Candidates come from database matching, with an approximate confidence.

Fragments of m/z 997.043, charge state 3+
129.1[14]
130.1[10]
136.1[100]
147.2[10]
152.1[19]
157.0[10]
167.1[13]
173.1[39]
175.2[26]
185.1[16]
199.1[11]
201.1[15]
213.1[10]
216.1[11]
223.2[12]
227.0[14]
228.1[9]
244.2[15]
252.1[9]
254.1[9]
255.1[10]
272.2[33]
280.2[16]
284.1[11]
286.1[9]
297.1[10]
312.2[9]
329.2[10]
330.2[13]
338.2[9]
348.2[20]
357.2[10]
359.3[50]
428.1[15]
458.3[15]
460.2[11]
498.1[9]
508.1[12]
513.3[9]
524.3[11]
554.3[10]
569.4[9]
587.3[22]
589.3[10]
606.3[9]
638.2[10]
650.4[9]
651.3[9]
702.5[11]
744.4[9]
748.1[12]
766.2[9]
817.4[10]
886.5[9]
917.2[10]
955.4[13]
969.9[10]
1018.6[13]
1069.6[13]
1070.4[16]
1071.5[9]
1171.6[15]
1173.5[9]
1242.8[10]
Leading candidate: no reliable match

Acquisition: The sample material stems from Mus musculus. Acquisition was done on Orbitrap Fusion Lumos. Low-resolution MS/MS; allow 0.5 m/z on fragment masses.